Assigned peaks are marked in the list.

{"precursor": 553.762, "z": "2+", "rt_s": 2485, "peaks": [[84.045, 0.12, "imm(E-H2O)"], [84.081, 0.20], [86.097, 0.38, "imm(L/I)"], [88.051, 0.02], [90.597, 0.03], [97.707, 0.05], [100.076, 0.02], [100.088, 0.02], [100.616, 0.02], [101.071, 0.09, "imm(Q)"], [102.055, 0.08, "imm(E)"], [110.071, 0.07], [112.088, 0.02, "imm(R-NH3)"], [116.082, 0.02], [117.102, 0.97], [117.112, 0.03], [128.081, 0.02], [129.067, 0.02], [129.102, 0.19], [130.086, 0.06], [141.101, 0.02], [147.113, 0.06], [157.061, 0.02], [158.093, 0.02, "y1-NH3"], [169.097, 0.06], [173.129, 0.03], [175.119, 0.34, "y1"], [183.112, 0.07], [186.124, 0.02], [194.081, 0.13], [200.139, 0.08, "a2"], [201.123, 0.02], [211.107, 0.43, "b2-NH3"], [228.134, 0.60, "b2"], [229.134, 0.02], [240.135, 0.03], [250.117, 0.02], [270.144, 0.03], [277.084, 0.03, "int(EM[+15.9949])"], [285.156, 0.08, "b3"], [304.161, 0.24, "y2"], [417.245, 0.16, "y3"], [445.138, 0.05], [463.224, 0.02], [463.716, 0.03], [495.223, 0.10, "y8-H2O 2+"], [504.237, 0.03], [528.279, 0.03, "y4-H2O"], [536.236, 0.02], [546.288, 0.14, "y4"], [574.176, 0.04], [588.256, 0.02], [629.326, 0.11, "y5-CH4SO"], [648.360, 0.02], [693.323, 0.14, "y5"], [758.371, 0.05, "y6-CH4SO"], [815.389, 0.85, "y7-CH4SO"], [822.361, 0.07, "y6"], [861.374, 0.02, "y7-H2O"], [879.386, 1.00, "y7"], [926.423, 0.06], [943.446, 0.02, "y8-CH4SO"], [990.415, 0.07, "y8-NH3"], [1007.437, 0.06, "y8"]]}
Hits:
1. VQGEM[+15.9949]EIER | 0.99
Elemental formula: C44H75N13O18S | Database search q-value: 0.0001 | Source protein: superoxide dismutase (CYGB, A0A674GE23) | Taxon: Taeniopygia guttata | Measured neutral mass: 1105.509 Da | Order not fixed by the main ion series: none

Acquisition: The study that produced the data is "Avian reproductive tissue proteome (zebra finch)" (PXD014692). The sample derives from Taeniopygia guttata. Sample conditions: run type: fraction series; extract: RIPA buffer protein extract, SDS-PAGE in-gel tryptic digest. Proteolytic enzyme: trypsin. The instrument was Q Exactive, and the fragmentation method was HCD.